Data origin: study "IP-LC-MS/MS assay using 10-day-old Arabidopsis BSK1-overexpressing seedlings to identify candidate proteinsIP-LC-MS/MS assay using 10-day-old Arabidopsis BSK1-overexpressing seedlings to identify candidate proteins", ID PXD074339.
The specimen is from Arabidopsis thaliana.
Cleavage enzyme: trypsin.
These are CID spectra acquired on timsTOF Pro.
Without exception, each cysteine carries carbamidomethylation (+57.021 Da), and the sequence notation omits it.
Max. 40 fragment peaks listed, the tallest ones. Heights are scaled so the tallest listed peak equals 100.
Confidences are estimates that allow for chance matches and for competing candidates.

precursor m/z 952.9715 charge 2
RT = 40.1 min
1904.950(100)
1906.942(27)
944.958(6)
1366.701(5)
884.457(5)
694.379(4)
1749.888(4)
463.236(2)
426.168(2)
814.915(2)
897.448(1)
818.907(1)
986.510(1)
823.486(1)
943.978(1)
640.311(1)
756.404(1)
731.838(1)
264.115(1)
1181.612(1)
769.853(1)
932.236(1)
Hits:
1) LYFDSVGHYSRPDVLH (confidence 0.70)
2) other (confidence 0.30)
Assigned peaks: 986.510 = y(8), 1366.701 = y(12), 818.907 = b(14)++, 1749.888 = b(15), 943.978 = prec-H2O++